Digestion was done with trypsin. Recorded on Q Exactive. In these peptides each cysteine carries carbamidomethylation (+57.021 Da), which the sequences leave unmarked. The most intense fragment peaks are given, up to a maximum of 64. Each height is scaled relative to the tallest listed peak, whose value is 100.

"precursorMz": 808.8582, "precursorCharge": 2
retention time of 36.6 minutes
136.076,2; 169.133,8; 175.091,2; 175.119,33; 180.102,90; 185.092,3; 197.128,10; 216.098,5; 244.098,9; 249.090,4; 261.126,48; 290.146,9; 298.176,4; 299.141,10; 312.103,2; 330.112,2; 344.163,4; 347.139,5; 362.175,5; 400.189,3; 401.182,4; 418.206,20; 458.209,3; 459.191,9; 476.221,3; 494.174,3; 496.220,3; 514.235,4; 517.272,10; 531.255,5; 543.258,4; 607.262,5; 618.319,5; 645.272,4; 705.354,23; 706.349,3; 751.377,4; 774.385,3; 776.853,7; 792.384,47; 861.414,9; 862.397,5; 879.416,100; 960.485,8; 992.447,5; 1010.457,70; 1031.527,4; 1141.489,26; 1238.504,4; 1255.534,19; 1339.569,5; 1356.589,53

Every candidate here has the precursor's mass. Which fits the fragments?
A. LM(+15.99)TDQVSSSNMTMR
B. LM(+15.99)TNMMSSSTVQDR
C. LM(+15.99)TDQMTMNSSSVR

Choose B, LM(+15.99)TNMMSSSTVQDR. The matched b and y ions number 5 for A, 16 for B and 5 for C.

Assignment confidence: 0.99
Peak assignments: 175.12 [y1], 197.13 [b2-64], 216.10 [int. TN], 249.09 [int. M(+15.99)T], 261.13 [b2], 290.15 [y2], 298.18 [b3-64], 344.16 [b3-18], 347.14 [int. TNM], 362.18 [b3], 400.19 [y3-18], 401.18 [y3-17], 418.21 [y3], 458.21 [b4-18], 459.19 [b4-17], 476.22 [b4], 494.17 [int. M(+15.99)TNM], 517.27 [y4], 543.26 [b5-64], 607.26 [b5], 618.32 [y5], 705.35 [y6], 706.35 [y6 isotope], 776.85 [p-64(2+)], 792.38 [y7], 861.41 [y8-18], 862.40 [y8-17], 879.42 [y8], 992.45 [y9-18], 1010.46 [y9], 1141.49 [y10], 1238.50 [y11-17], 1255.53 [y11], 1339.57 [y12-17], 1356.59 [y12]